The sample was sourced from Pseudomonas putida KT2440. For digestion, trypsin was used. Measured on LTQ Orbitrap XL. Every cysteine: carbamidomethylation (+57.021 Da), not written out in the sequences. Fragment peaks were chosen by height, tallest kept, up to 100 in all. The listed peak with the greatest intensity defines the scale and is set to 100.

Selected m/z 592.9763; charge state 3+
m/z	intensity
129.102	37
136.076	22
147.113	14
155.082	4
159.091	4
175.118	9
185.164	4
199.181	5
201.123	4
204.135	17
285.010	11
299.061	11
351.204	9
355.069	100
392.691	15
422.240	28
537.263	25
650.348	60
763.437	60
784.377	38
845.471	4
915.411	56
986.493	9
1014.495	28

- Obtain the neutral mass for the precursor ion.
  1775.907 Da, found by subtracting 1.00728 from the m/z and multiplying the difference by 3.

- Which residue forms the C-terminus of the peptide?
  Residue: lysine (K).

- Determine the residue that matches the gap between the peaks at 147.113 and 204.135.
  The step is 57.022; glycine (G) has residue mass 57.021 and matches it.

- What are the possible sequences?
  #1 MDNRPVAMVILDAFGK (99%)

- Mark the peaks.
  129.102 y1-18, 147.113 y1, 204.135 y2, 351.204 y3, 392.691 b7^2, 422.240 y4, 537.263 y5, 650.348 y6, 763.437 y7, 784.377 b7, 845.471 y8-17, 915.411 b8, 986.493 a9, 1014.495 b9